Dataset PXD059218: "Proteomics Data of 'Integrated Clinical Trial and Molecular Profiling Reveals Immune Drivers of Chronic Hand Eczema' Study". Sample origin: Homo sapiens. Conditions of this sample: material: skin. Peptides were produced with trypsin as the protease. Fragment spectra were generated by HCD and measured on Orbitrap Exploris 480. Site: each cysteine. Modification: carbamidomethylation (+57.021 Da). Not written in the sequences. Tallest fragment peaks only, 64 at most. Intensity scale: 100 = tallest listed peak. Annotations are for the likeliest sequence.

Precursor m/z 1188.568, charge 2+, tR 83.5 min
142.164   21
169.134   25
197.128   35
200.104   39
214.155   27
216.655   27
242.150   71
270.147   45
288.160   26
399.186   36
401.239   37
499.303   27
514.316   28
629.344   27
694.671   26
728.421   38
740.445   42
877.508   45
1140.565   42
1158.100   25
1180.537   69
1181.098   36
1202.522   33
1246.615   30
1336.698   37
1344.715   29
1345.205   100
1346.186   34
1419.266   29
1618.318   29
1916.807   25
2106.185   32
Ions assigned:
288.160	b3 +SSI
401.239	b4 +L
514.316	b5 +L
629.344	b6 +D
728.421	b7 +V
270.147	b3-H2O
Sequence: SSILLDVKPWDDETDMAQLEA (0.90)
Formula: C103H162N24O38S
Monoisotopic mass: 2375.1203 Da
Bonds covered: 5 of 20
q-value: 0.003
From protein: Elongation factor 1-delta (EEF1D, P29692)
Residues: 196-216
Taxon: Homo sapiens
Order not shown by the fragments: S1-I3, K8-A21